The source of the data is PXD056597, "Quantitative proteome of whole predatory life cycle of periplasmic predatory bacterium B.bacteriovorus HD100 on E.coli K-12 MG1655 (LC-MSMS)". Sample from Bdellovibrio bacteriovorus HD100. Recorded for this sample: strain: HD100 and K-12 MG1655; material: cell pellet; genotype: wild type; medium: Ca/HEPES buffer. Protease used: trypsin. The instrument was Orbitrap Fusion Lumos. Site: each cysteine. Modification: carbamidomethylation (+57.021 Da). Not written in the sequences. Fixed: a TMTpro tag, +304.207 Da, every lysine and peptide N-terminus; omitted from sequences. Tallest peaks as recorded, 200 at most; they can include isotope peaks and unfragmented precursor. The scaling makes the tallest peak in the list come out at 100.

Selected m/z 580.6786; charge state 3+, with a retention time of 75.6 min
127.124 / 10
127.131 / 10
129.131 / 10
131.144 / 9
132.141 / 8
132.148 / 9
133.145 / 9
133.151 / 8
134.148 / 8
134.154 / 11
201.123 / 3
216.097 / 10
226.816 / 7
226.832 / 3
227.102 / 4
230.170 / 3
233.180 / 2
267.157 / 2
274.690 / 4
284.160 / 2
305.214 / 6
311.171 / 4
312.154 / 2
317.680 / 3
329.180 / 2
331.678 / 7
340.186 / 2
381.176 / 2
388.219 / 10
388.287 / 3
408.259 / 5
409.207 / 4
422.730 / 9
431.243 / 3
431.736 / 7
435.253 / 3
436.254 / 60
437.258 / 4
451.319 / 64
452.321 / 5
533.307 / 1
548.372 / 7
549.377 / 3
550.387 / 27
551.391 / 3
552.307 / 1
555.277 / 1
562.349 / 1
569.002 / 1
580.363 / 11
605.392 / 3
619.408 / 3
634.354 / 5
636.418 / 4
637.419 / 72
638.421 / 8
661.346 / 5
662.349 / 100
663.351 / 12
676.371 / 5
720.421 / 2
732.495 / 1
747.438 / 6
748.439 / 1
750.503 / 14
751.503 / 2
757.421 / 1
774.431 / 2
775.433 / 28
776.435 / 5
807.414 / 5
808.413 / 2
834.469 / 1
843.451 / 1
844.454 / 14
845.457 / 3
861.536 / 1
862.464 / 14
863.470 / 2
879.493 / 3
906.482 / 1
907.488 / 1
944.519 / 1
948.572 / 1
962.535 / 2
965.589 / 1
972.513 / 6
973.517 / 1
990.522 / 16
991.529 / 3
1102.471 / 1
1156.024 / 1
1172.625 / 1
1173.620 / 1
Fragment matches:
b3: 662.349
y3: 637.419
y1: 451.319
b1: 436.254
b4: 775.433
y2: 550.387
b6: 990.522
b5-18: 844.454
b5: 862.464
y4: 750.503
b3 iso1: 663.351
reporter ion: 134.154
reporter ion: 127.131
reporter ion: 127.124
reporter ion: 129.131
internal SQ: 216.097
reporter ion: 131.144
reporter ion: 133.145
reporter ion: 132.148
y3 iso1: 638.421
reporter ion: 134.148
reporter ion: 132.141
reporter ion: 133.151
tag ion: 305.214
a4: 747.438
b6-18: 972.513
a1: 408.259
a3: 634.354
b4 iso1: 776.435
y1 iso1: 452.321
internal PE: 227.102
b1 iso1: 437.258
internal LSQ-18: 311.171
internal LS: 201.123
y3-18: 619.408
b5-18 iso1: 845.457
b6 iso1: 991.529
y2 iso1: 551.391
a6: 962.535
internal PEL: 340.186
internal LSQ: 329.180
y4 iso1: 751.503
b5 iso1: 863.470
a4 iso1: 748.439
b2: 533.307
y5-17: 861.536
a5: 834.469
b4-18: 757.421
y4-18: 732.495
b6-18 iso1: 973.517
internal PELSQ: 555.277
y6: 965.589
b8-18: 1172.625
b8-18 iso1: 1173.620
y6-17: 948.572
Rank 1: MPELSQISVK (0.99)
Modified residues: only the fixed ones | Molecular formula: C65[13C]14H136N14[15N]4O22S | Theoretical neutral mass: 1739.0148 Da | Bond coverage: 9 of 9 | Protein: Uncharacterized protein (Bd3119, Q6MIN4) | Taxon: Bdellovibrio bacteriovorus | Observed mass: 1739.014 Da | Residues whose order the peaks leave open: none